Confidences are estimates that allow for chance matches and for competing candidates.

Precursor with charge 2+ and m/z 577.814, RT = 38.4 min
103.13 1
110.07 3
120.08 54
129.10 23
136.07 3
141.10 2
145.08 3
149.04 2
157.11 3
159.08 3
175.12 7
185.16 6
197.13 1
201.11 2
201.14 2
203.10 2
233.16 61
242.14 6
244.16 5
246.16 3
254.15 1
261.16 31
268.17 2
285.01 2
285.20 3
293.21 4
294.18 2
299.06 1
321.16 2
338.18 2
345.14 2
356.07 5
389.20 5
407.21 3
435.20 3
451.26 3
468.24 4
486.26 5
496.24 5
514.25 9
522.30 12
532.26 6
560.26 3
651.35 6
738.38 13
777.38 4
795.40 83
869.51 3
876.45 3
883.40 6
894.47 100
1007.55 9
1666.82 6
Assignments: {"y1 +R": 175.12, "y2 +Y": 338.18, "y3 +L": 451.26, "y4 +A": 522.30, "y5 +E": 651.35, "y6 +S": 738.38, "y7 +G": 795.40, "y8 +V": 894.47, "y9 +L": 1007.55, "b2 +FL": 261.16, "y2-NH3": 321.16, "y7-H2O": 777.38, "y7-H2O++": 389.20, "y8-H2O": 876.45, "a2": 233.16, "int(GSEA)": 345.14, "imm. F": 120.08, "imm. Y": 136.07}
First choice: FLVGSEALYR
Conf.: 99%
PTMs: none | Monoisotopic mass: 1153.6132 Da | Share of listed intensity explained: 74% | Backbone bonds with an ion: 9 of 9 | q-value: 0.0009 | Order taken from the database: none

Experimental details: Proteolytic enzyme: trypsin.